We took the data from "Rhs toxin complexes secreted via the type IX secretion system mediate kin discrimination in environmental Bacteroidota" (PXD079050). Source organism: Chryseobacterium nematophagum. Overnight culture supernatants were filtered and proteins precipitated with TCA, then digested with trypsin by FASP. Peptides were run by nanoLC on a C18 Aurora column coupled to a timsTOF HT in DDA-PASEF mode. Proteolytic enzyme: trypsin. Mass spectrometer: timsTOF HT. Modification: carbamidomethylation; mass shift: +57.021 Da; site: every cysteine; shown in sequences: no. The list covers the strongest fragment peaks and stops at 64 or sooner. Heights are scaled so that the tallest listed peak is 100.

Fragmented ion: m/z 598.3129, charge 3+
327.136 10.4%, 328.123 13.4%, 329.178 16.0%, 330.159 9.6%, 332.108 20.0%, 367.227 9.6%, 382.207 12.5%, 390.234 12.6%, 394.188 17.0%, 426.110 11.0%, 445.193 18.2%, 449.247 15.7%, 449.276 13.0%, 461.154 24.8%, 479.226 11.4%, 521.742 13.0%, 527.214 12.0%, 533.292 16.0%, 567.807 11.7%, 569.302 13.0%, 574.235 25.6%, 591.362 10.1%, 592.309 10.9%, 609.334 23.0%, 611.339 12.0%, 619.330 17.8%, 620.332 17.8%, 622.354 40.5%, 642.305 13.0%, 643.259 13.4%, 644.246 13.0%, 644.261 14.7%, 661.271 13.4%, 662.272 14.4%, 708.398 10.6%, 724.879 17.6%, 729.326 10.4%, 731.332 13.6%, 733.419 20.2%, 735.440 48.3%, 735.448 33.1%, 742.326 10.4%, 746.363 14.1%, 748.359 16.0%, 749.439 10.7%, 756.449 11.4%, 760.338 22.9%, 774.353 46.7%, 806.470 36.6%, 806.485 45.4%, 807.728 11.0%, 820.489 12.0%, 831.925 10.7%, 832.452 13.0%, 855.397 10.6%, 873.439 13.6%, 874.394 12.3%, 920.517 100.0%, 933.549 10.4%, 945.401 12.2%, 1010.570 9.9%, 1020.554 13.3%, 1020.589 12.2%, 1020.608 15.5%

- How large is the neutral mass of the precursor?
  1791.917 Da, found by subtracting 1.00728 from the m/z and multiplying the difference by 3.

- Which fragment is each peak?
  332.108  internal SDE
390.234  y3-NH3
445.193  b4
461.154  internal SDEE
574.235  b5
592.309  precursor-H2O 3+
622.354  y5
643.259  b6-H2O
661.271  b6
735.440  y6
774.353  b7
806.470  y7
831.925  y15-NH3 2+
920.517  y8

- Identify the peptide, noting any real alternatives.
  LSDEESLVNAINTIFK, probability 99%

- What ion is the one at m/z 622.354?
  The ion observed at m/z 622.354 is y5. It represents the last 5 residues (NTIFK), charge 1+.

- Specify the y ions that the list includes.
  y5, y6, y7 and y8.

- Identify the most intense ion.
  m/z 920.517 is assigned as y8, that is, the last 8 residues (NAINTIFK), charge 1+.

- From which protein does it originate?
  DNA-binding response regulator (D1632_06150, A0A3M7LAK0), residues 105 to 120.